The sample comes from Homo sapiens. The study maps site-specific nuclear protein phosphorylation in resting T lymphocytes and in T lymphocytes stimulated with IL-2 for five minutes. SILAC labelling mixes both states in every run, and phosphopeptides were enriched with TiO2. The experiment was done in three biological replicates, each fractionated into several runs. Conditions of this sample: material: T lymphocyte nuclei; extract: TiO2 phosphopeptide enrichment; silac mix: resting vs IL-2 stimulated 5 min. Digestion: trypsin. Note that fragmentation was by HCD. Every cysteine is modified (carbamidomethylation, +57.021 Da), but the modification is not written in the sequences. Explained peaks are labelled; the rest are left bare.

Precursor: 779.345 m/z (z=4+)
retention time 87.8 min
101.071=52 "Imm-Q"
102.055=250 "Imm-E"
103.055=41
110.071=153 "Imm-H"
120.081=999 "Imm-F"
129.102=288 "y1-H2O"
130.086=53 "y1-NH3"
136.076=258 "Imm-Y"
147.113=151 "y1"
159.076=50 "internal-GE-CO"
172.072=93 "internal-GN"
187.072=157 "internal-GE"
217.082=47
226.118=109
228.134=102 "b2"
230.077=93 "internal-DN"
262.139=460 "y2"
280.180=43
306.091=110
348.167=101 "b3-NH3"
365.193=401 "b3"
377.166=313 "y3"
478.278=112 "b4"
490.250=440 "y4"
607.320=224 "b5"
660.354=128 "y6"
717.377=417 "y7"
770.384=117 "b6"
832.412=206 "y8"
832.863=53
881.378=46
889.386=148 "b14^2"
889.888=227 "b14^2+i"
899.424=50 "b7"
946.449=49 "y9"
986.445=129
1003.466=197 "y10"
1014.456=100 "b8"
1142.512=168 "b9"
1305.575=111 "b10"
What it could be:
* INHLEYEDQYKDDNFGEGNDGGILDDK with an M+1 precursor, good
Elemental formula: C133H193N35O52
Neutral mass: 3113.351 Da (M+1 peak)